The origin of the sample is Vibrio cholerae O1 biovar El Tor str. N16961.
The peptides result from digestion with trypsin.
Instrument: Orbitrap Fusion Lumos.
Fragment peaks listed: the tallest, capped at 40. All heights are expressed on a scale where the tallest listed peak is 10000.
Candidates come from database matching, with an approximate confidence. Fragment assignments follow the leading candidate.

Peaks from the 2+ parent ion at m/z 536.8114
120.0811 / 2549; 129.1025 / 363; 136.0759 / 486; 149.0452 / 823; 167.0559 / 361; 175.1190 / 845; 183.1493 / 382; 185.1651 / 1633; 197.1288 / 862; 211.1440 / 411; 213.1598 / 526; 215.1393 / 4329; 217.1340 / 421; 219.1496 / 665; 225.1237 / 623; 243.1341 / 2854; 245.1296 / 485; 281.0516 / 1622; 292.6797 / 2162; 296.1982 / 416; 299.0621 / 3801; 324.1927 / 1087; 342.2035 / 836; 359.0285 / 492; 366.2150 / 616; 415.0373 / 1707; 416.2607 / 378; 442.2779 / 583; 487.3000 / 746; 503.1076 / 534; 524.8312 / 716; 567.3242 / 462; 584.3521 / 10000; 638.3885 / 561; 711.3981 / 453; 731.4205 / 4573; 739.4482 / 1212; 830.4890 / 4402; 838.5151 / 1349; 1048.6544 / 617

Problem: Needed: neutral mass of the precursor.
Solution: Subtract 1.00728 from the m/z and multiply the result by 2: 1071.608 Da.

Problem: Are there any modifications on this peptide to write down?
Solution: No modification to report.

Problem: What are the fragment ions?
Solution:
175.1190 → y1+
416.2607 → y3+
487.3000 → y4+
584.3521 → y5+
292.6797 → y5++
731.4205 → y6+
366.2150 → y6++
830.4890 → y7+
243.1341 → b2+
342.2035 → b3+
567.3242 → y5-NH3+
225.1237 → b2-H2O+
324.1927 → b3-H2O+
215.1393 → a2+
185.1651 → int(IV-CO)
213.1598 → int(IV)
217.1340 → int(FP-CO)
245.1296 → int(FP)
120.0811 → imm(F)

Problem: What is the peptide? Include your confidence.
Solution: EIVFPAIQR - confident